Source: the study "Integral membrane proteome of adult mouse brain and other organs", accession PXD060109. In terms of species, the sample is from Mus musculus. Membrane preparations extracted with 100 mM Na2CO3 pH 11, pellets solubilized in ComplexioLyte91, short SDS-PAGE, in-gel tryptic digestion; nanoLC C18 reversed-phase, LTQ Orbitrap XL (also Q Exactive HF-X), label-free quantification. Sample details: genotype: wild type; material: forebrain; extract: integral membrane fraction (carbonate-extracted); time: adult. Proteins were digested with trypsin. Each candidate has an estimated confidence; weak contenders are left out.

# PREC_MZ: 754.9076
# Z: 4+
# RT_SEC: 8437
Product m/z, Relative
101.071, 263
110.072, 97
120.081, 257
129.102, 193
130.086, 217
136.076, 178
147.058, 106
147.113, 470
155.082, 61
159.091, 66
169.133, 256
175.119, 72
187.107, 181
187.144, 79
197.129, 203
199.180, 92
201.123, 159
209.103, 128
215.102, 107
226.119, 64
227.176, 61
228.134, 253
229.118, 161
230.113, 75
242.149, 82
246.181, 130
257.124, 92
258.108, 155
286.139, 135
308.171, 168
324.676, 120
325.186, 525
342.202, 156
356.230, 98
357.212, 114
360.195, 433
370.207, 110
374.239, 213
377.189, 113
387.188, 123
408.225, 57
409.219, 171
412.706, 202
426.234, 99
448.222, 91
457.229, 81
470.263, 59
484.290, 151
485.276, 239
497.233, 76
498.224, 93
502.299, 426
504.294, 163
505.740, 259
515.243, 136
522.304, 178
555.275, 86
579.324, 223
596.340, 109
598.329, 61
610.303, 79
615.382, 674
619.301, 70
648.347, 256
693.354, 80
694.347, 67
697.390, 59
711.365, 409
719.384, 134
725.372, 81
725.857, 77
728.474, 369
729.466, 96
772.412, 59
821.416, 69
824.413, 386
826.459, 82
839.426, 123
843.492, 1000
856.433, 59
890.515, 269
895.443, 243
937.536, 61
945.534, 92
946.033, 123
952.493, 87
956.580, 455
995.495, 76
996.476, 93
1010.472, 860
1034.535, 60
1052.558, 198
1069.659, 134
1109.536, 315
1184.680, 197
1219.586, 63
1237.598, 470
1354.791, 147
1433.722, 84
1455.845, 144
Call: AHVTLGC[+71.0371]AADVQPVQTGLDLLDILQQVK (prob. 90%)
Modifications: propionamide on C7
Calculated monoisotopic mass: 3015.6063 Da
Cleavages seen: 23 of 27
Residues the ladder does not order: A1-H2, P13-V14, G17-L18, D22-I23
Peak annotations: y7 = 843.492 | b10 = 1010.472 | y5 = 615.382 | internal VQP = 325.186 | y1 = 147.113 | b12 = 1237.598 | y8 = 956.580 | y4 = 502.299 | b8 = 824.413 | b11 = 1109.536 | y16++ = 890.515 | immonium Q = 101.071 | b10++ = 505.740 | internal PV-CO = 169.133 | internal VQ = 228.134 | b9 = 895.443 | y4-NH3 = 485.276 | b6 = 579.324 | y1-NH3 = 130.086 | y3 = 374.239 | internal PV = 197.129 | b8++ = 412.706 | y10 = 1184.680 | y1-H2O = 129.102 | internal DV-CO = 187.107 | b5 = 522.304 | b4 = 409.219 | b3 = 308.171 | b5-H2O = 504.294 | internal LD = 229.118 | internal VT = 201.123 | internal LDL = 342.202 | internal AAD = 258.108 | y4-H2O = 484.290 | y12 = 1354.791 | y13 = 1455.845 | internal ADV = 286.139 | y9 = 1069.659 | y2 = 246.181 | b2 = 209.103 | internal TGLD = 387.188 | y17-NH3++ = 946.033 | y3-NH3 = 357.212 | b7++ = 377.189 | internal LQQ = 370.207 | internal PVQTGL = 596.340 | internal DV = 215.102 | internal PVQT = 426.234 | y3-H2O = 356.230 | immonium H = 110.072 | y17-H2O++ = 945.534 | internal QQ = 257.124 | internal LL-CO = 199.180 | b9++ = 448.222 | b11++ = 555.275 | b14 = 1433.722 | internal LQ = 242.149 | y7-NH3 = 826.459 | internal DLLD = 457.229 | b12-H2O++ = 610.303 | internal QT = 230.113 | b12++ = 619.301 | internal QP = 226.119 | b12-H2O = 1219.586 | internal LL = 227.176 | internal DILQ = 470.263